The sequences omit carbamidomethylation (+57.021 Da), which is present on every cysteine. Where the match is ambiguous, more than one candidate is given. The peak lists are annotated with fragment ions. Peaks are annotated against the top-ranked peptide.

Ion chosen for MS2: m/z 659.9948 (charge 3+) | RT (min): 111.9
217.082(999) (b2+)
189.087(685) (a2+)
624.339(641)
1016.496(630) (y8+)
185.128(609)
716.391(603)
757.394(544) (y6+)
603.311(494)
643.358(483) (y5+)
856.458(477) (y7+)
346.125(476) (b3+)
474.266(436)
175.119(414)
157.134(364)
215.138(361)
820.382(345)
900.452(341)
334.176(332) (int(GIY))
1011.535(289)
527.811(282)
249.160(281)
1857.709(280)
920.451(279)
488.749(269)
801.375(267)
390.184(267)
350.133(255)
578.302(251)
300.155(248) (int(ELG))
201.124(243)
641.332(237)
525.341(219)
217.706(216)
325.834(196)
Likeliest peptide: SEELGIYAVCVNPYHVK [probable, 90%]
Modifications: only the fixed ones; Chemical formula: C89H136N22O27S; Calculated monoisotopic mass: 1976.9666 Da; Error: -2.0 ppm; Cleavages seen: 6 of 16; Organism: Aquifex aeolicus

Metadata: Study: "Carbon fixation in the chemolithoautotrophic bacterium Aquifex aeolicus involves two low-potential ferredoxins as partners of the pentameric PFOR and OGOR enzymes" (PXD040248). This one is from Aquifex aeolicus. Sample details: strain: VF5; material: cells; medium: SME mineral medium with H2/CO2 and thiosulfate; time: late exponential phase; extract: soluble fraction. The protease here was trypsin. The fragmentation method was HCD, and the measurements were made on Q Exactive.